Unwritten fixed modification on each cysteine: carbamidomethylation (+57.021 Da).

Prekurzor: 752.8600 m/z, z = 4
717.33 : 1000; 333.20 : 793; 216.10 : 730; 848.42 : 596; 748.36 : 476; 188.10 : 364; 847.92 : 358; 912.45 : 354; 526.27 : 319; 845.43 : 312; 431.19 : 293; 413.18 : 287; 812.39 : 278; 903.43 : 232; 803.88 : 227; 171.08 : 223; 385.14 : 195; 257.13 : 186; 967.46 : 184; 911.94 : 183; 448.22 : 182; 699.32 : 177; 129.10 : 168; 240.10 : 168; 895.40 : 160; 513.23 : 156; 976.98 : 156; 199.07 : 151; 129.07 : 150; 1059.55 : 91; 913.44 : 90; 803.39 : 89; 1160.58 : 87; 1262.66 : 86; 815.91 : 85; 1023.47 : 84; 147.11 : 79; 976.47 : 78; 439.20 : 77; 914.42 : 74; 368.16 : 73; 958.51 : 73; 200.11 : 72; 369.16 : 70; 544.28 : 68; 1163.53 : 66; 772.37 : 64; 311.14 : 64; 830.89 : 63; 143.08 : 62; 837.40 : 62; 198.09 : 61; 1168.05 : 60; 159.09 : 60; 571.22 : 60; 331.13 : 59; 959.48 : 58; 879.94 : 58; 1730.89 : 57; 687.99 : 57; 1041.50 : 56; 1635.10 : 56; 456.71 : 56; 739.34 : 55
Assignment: NTNTINNGTQQQAQSM(+15.99)TTTIKPGDDWK, near certain
PTMs: oxidation on M16
Chemical formula: C123H198N38O48S
Calculated monoisotopic mass: 3007.3941 Da
Share of listed intensity explained: 79%
Backbone bonds with an ion: 16 of 26
Protein match: Probable ATP-dependent RNA helicase DDX6 (DDX6, P26196)
Measured neutral mass: 3007.411 Da
Annotation: y6 (717.33), y2 (333.20), b2 (216.10), y15++ 13C (848.42), y13++ (748.36), a2 (188.10), y15++ (847.92), y16++ 13C (912.45), b5-H2O (526.27), y7 (845.43), b4 (431.19), b4-H2O (413.18), y14++ (812.39), y16-NH3++ (903.43), y14-NH3++ (803.88), int. PGDD (385.14), int. QQ (257.13), y17-NH3++ (967.46), y16++ (911.94), y3 (448.22), y6-H2O (699.32), y1-H2O (129.10), b2-NH3 (199.07), y9 (1059.55), y14-H2O++ (803.39), y10 (1160.58), y15-CH4SO++ (815.91), y1 (147.11), y8 (958.51), int. QA (200.11), b5 (544.28), b7 (772.37), b2-H2O (198.09), W immonium (159.09), int. PGDDW (571.22), y16-CH4SO++ (879.94), y13-H2O++ (739.34)

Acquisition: The sample was obtained from Homo sapiens. The sample was digested using trypsin. The fragments were produced by HCD.